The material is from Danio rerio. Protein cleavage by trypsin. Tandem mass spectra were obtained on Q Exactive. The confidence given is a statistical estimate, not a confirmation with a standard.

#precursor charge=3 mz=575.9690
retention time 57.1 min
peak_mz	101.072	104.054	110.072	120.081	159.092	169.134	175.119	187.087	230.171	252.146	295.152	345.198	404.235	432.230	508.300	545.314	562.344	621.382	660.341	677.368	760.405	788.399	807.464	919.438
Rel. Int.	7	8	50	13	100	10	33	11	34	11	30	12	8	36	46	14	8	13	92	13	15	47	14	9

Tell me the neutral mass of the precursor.
1724.885 Da, obtained as 3 × (m/z − 1.00728).

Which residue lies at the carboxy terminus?
Arginine, symbol R.

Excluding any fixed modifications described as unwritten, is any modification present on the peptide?
Yes, the peptide is modified: a TMT 6/10/11-plex tag on the N-terminus.

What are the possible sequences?
(tmt)-DSIDQMWLPVHR (prob. 99%)

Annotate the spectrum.
175.119 [y1] | 508.300 [y4] | 621.382 [y5] | 807.464 [y6] | 404.235 [y6^2] | 345.198 [b1] | 432.230 [b2] | 545.314 [b3] | 660.341 [b4] | 788.399 [b5] | 919.438 [b6] | 295.152 [y2-NH3] | 760.405 [a5] | 101.072 [imm Q] | 104.054 [imm M] | 110.072 [imm H] | 159.092 [imm W] | 230.171 [tag ion]